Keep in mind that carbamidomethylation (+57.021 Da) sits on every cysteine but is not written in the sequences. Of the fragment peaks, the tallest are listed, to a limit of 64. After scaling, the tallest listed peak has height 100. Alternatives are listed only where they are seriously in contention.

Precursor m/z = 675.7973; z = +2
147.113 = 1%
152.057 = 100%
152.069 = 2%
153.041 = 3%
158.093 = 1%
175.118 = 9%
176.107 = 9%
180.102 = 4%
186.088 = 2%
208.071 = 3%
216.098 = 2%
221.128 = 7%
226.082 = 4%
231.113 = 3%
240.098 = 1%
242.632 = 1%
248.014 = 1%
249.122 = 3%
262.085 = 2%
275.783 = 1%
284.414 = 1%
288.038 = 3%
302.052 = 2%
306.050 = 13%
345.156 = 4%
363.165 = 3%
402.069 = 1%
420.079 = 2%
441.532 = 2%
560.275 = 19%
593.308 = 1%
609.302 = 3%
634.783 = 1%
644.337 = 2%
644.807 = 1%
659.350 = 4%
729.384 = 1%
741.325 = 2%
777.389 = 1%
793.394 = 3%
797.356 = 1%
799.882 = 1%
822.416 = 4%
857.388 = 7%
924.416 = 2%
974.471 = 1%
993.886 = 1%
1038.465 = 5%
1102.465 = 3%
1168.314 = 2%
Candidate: FTNMTM(ox)STM(ox)VR
Estimated confidence: probable, 95%
Mods: oxidation on M6 and oxidation on M9 | Elemental formula: C54H91N15O19S3 | Calculated mass: 1349.5778 Da | Error: +1.7 ppm | Share of listed intensity explained: 18% | Species: Caenorhabditis elegans | Measured neutral mass: 1349.580 Da
Peak assignments:
175.118: y1
221.128: a2
857.388: y7
1038.465: y9-CH4SO
345.156: b3-H2O
363.165: b3
231.113: b2-H2O
609.302: y5
1102.465: y9
249.122: b2
158.093: y1-NH3

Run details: In terms of species, the sample is from Caenorhabditis elegans. The sample: material: whole worm lysate, RNA bait pulldown; time: gravid adult; medium: NGM plates with E. coli HB101. Proteins were cut into peptides with trypsin. The instrument was Q Exactive. Charge deconvolution was applied to those fragments whose charge was readable.